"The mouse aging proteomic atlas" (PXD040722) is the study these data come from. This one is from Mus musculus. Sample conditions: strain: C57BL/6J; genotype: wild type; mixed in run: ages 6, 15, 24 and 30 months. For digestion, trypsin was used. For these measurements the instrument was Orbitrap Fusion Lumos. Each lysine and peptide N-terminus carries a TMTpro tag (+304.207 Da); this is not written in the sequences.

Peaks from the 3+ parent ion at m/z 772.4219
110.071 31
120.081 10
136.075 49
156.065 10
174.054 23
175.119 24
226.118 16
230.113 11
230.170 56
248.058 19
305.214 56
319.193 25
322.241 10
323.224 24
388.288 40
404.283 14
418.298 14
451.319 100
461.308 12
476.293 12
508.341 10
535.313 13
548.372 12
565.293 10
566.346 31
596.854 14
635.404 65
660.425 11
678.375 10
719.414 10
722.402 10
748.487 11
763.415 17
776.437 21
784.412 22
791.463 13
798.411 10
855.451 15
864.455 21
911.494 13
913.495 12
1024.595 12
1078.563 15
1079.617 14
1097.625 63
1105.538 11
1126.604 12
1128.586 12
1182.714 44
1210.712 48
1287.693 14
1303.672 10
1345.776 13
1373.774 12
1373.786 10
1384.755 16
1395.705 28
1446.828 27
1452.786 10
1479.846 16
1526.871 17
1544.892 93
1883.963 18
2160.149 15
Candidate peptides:
  RLYATTSLYSAW(diox)DK | high
Chemical formula: C93[13C]14H165N21[15N]4O31
Calculated monoisotopic mass: 2314.2454 Da
Mass error: -0.7 ppm
Share of listed intensity explained: 37%
Bonds covered: 8 of 13
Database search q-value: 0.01
Taxon: Mus musculus
Observed mass: 2314.244 Da
Stretches of unproven order: L2-S7
Identified fragments:
110.071 31 none
120.081 10 none
136.075 49 immonium Y
156.065 10 none
174.054 23 none
175.119 24 none
226.118 16 none
230.113 11 none
230.170 56 none
248.058 19 none
305.214 56 tag ion
319.193 25 none
322.241 10 none
323.224 24 none
388.288 40 none
404.283 14 none
418.298 14 none
451.319 100 y1
461.308 12 b1
476.293 12 none
508.341 10 none
535.313 13 none
548.372 12 none
565.293 10 none
566.346 31 y2
596.854 14 b8-H2O^2+
635.404 65 none
660.425 11 none
678.375 10 b9-H2O^2+
719.414 10 none
722.402 10 b10-NH3^2+
748.487 11 none
763.415 17 none
776.437 21 none
784.412 22 y3
791.463 13 b4-NH3
798.411 10 none
855.451 15 y4
864.455 21 none
911.494 13 none
913.495 12 none
1024.595 12 none
1078.563 15 none
1079.617 14 b7-H2O
1097.625 63 b7
1105.538 11 y6
1126.604 12 none
1128.586 12 none
1182.714 44 a8
1210.712 48 b8
1287.693 14 none
1303.672 10 none
1345.776 13 a9
1373.774 12 b9
1373.786 10 none
1384.755 16 none
1395.705 28 none
1446.828 27 none
1452.786 10 none
1479.846 16 none
1526.871 17 none
1544.892 93 none
1883.963 18 none
2160.149 15 none